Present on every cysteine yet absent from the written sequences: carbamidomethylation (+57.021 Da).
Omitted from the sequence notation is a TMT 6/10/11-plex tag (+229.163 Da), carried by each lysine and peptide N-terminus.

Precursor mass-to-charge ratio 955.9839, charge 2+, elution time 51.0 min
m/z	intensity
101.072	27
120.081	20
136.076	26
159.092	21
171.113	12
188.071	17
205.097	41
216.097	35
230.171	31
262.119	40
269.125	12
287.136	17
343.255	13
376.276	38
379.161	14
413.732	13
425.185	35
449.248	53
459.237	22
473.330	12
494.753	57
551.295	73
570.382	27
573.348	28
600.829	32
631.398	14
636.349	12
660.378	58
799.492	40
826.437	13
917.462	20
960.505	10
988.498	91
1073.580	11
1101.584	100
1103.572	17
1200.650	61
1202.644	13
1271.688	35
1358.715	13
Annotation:
| m/z | ion |
|---|---|
| 205.097 | y1 |
| 262.119 | y2 |
| 425.185 | y3 |
| 343.255 | b1 |
| 573.348 | b3 |
| 660.378 | b4 |
| 917.462 | b6 |
| 988.498 | b7 |
| 1101.584 | b8 |
| 1200.650 | b9 |
| 1271.688 | b10 |
| 1358.715 | b11 |
| 960.505 | a7 |
| 171.113 | internal VA |
| 216.097 | internal SQ |
| 269.125 | internal ASQ-H2O |
| 287.136 | internal ASQ |
| 379.161 | internal SQY |
| 101.072 | Imm-Q |
| 136.076 | Imm-Y |
| 159.092 | Imm-W |
| 230.171 | intact tag |
ID: LTESPCALVASQYGW [0.99]
PTMs: only the fixed ones; Calculated mass: 1909.9447 Da; Precursor mass error: +4.5 ppm; Matched intensity: 60%; Bond coverage: 12 of 14; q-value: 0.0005; Protein match: Endoplasmin (Hsp90b1, Q66HD0); Location: 640-654; Organism: Rattus norvegicus; Precursor neutral mass: 1909.953 Da; Termini: one end was not made by the enzyme

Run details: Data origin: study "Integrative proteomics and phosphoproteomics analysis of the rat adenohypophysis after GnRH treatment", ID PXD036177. organism=Rattus norvegicus. Sample details: material: adenohypophysis; multiplexed conditions: negative control and GnRH (gonadorelin) treated. Enzyme: trypsin. MS2 spectra: HCD, acquired on Q Exactive HF.